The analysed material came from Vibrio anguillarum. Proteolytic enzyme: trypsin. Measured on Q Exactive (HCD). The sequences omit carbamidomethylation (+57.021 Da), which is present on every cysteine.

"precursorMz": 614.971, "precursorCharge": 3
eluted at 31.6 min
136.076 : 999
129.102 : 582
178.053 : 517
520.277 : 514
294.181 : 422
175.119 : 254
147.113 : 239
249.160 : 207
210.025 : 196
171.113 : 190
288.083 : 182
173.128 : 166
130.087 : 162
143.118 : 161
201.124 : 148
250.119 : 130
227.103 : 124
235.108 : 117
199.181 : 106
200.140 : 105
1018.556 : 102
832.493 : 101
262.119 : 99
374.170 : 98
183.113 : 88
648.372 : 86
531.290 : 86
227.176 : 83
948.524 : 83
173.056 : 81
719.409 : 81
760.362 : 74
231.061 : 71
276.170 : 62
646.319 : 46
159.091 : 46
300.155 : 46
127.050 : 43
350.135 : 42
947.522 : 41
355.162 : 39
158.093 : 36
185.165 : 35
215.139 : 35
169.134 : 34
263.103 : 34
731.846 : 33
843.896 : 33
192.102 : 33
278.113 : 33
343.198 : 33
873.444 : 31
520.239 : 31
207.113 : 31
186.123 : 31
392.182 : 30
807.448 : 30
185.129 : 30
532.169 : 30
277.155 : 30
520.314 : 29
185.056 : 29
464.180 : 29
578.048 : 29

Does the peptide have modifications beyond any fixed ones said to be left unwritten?
No, none.

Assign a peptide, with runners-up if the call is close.
LGDDFNYADLAKPEFK - 99%

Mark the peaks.
| m/z | ion |
|---|---|
| 129.102 | y1-H2O |
| 130.087 | y1-NH3 |
| 136.076 | imm Y |
| 143.118 | a2 |
| 147.113 | y1 |
| 171.113 | b2 |
| 173.056 | internal GD |
| 185.129 | internal LA |
| 200.140 | internal AK |
| 207.113 | internal YA-CO |
| 227.103 | internal PE |
| 231.061 | internal DD |
| 235.108 | internal YA |
| 250.119 | internal NY-CO |
| 262.119 | internal FN |
| 263.103 | internal DF |
| 276.170 | y2-H2O |
| 277.155 | y2-NH3 |
| 278.113 | internal NY |
| 288.083 | internal GDD |
| 294.181 | y2 |
| 300.155 | internal ADL |
| 350.135 | internal YAD |
| 374.170 | internal PEF |
| 464.180 | internal NYAD |
| 520.277 | y4 |
| 648.372 | y5 |
| 719.409 | y6 |
| 832.493 | y7 |
| 947.522 | y8 |
| 1018.556 | y9 |

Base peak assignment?
What appears at m/z 136.076 is imm Y, namely the immonium ion of tyrosine.